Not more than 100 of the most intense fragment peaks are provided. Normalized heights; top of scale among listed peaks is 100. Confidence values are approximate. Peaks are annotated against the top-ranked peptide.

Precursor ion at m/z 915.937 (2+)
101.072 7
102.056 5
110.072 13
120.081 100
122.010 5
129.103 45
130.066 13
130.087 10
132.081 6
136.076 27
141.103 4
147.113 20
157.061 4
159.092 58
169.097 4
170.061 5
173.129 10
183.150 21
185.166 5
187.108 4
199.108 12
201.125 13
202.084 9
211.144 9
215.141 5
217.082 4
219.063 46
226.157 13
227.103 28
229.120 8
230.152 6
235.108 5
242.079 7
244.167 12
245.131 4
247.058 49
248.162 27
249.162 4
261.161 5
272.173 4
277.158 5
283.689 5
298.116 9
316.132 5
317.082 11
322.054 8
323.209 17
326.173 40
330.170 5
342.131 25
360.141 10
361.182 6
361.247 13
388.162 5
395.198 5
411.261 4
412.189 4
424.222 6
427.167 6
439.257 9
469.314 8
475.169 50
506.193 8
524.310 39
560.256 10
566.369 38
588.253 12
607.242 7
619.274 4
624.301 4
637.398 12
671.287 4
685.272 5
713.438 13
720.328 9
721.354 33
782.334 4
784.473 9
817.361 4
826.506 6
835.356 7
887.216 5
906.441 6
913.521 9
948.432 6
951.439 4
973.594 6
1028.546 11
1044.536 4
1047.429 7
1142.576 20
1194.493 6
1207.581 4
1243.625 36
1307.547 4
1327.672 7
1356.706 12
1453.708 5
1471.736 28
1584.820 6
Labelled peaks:
* 147.113 = y1
* 248.162 = y2
* 361.247 = y3
* 524.310 = y4
* 637.398 = y5
* 784.473 = y6
* 1028.546 = y8
* 1142.576 = y9
* 1243.625 = y10
* 1356.706 = y11
* 1471.736 = y12
* 1584.820 = y13
* 247.058 = b2
* 360.141 = b3
* 475.169 = b4
* 588.253 = b5
* 1047.429 = b9
* 1194.493 = b10
* 129.103 = y1-H2O
* 130.087 = y1-NH3
* 230.152 = y2-H2O
* 1453.708 = y12-H2O
* 342.131 = b3-H2O
* 671.287 = b6-H2O
* 122.010 = a1
* 219.063 = a2
* 560.256 = a5
* 183.150 = internal-PI-CO
* 201.125 = internal-ID-CO
* 211.144 = internal-PI
* 215.141 = internal-LT
* 229.120 = internal-ID
* 249.162 = internal-IY-CO
* 261.161 = internal-FI
* 277.158 = internal-IY
* 326.173 = internal-PID
* 330.170 = internal-DLT
* 424.222 = internal-FIY
* 439.257 = internal-PIDL
* 506.193 = internal-NDEF
* 102.056 = imm E
* 120.081 = imm F
* 136.076 = imm Y
Top candidate: C[Methylthio]PIDLTNDEFIYLTK (0.99)
PTMs: methylthio (MMTS) blocking on C1
Molecular formula: C82H127N17O26S2
Calculated monoisotopic mass: 1829.8580 Da
Bonds covered: 12 of 14
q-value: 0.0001
Protein: Mitochondrial transcription factor 1 (MTF1, P14908)
Protein positions: 302-316
Protein's organism: Saccharomyces cerevisiae
Precursor neutral mass: 1829.859 Da
Order not shown by the fragments: C1-P2, D8-E9

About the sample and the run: The sample under study is from Saccharomyces cerevisiae. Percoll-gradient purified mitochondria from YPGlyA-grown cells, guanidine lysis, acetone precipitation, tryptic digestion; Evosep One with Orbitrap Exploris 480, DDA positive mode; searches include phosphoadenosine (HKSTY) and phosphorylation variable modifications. The sample: material: mitochondria; method: Orbitrap Exploris 480, DDA positive mode. Protease used: trypsin.